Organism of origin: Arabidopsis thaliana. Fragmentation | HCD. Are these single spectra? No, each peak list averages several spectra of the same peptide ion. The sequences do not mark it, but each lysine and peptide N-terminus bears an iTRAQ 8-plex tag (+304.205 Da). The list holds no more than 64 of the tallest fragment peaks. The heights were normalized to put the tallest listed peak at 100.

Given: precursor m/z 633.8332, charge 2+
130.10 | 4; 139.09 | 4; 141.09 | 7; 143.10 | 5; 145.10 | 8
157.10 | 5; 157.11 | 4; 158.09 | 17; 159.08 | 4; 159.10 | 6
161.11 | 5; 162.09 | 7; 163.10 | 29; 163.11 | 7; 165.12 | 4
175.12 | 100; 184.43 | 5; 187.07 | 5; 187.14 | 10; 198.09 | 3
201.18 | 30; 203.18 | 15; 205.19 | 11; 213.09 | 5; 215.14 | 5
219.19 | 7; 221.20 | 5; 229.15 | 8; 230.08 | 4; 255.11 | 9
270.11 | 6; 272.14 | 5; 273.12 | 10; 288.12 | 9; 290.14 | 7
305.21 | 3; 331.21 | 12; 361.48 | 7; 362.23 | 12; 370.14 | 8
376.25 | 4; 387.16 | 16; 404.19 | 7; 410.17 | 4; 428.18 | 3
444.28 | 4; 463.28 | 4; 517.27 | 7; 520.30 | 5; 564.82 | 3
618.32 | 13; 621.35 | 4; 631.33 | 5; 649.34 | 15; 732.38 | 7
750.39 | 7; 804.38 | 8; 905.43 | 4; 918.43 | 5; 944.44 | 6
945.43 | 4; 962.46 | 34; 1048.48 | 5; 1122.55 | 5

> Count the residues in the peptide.
Residues: 9.

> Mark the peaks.
175.12  y1 +R
290.14  y2 +D
404.19  y3 +N
517.27  y4 +I
618.32  y5 +T
804.38  y7 +GE
905.43  y8 +T
362.23  b1 +G
463.28  b2 +T
520.30  b3 +G
649.34  b4 +E
750.39  b5 +T
157.11  y1-H2O
158.09  y1-NH3
272.14  y2-H2O
273.12  y2-NH3
387.16  y3-NH3
631.33  b4-H2O
732.38  b5-H2O
621.35  a4
159.08  internal TG
187.07  internal GE
187.14  internal TI-CO
215.14  internal TI
230.08  internal ND
270.11  internal TGE-H2O
288.12  internal TGE
305.21  cleaved tag

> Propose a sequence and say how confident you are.
1. GTGETINDR - 99%

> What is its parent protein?
Chaperone protein dnaJ 3 (ATJ3, Q94AW8), residues 196 to 204; the same sequence is also encoded elsewhere (other genes: 1).